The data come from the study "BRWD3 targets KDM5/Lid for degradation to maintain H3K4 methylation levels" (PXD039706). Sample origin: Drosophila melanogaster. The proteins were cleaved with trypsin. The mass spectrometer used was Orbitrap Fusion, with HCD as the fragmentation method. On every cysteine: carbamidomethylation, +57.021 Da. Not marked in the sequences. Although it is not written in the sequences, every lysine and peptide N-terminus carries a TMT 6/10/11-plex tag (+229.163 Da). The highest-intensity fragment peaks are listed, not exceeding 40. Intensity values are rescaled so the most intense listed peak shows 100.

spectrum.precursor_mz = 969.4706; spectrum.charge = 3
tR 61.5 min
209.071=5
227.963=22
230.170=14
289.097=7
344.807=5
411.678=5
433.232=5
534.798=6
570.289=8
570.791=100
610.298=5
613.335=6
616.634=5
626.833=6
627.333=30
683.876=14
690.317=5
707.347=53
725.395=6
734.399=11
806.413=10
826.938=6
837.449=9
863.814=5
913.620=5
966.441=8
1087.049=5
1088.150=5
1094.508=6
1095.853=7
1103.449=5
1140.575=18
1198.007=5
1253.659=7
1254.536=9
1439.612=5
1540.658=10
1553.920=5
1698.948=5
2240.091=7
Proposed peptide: DKYCDLITGQCQCVPNTYGR (prob. 0.99)
Modifications: only the fixed ones
Monoisotopic mass: 2905.3927 Da
Bond coverage: 10 of 19
Organism: Drosophila melanogaster
Measured neutral mass: 2905.390 Da
Order not shown by the fragments: D1-D5, G9-Q10, N16-R20
Peaks accounted for:
209.071=5 (n/a)
227.963=22 (n/a)
230.170=14 (intact tag)
289.097=7 (int. QC)
344.807=5 (n/a)
411.678=5 (n/a)
433.232=5 (n/a)
534.798=6 (n/a)
570.289=8 (n/a)
570.791=100 (b5^2+)
610.298=5 (y5)
613.335=6 (n/a)
616.634=5 (n/a)
626.833=6 (n/a)
627.333=30 (b6^2+)
683.876=14 (b7^2+)
690.317=5 (y6-NH3)
707.347=53 (y6)
725.395=6 (b8-H2O^2+)
734.399=11 (b8^2+)
806.413=10 (y7)
826.938=6 (b10^2+)
837.449=9 (n/a)
863.814=5 (n/a)
913.620=5 (n/a)
966.441=8 (y8)
1087.049=5 (n/a)
1088.150=5 (n/a)
1094.508=6 (y9)
1095.853=7 (n/a)
1103.449=5 (n/a)
1140.575=18 (b5)
1198.007=5 (n/a)
1253.659=7 (b6)
1254.536=9 (y10)
1439.612=5 (y12)
1540.658=10 (y13)
1553.920=5 (n/a)
1698.948=5 (n/a)
2240.091=7 (n/a)